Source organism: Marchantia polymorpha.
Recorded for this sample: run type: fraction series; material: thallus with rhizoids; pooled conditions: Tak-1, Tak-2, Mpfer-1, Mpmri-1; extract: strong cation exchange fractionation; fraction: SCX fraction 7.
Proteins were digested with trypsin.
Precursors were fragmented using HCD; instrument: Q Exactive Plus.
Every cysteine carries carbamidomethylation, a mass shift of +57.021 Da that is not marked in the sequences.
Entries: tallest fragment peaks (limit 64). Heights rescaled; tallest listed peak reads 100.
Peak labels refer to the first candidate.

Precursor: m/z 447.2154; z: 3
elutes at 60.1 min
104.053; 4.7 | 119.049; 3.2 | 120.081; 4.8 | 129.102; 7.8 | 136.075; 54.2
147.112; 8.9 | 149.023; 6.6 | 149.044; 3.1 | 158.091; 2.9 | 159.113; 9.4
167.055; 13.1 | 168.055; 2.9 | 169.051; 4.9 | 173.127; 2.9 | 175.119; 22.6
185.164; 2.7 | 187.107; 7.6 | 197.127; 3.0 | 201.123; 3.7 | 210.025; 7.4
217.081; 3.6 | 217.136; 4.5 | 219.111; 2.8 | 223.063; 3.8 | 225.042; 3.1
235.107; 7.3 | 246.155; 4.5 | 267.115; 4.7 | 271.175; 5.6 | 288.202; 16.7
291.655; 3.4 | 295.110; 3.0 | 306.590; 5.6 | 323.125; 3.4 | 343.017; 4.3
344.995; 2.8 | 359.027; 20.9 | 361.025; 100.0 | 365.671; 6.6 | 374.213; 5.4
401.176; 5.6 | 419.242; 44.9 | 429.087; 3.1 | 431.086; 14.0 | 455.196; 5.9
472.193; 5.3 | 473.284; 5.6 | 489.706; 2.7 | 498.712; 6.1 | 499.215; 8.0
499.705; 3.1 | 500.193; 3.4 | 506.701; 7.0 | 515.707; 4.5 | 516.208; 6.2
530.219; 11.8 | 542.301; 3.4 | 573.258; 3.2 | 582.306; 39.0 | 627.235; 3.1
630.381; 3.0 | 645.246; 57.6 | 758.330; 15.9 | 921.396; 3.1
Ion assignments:
  104.05 Imm-M
  136.08 Imm-Y
  158.09 y1-NH3
  175.12 y1
  217.08 a2
  267.12 internal YM-CO
  271.18 y2-NH3
  288.20 y2
  291.66 y4++
  295.11 internal YM
  323.13 b5++
  401.18 b3
  419.24 y3
  530.22 b4
  582.31 y4
  627.24 b5-H2O
  645.25 b5
  758.33 b6
  921.40 b7
ID: DEREDIYMIR (99%)
Chemical formula: C56H90N16O20S; Theoretical neutral mass: 1338.6238 Da; Matched intensity: 47%; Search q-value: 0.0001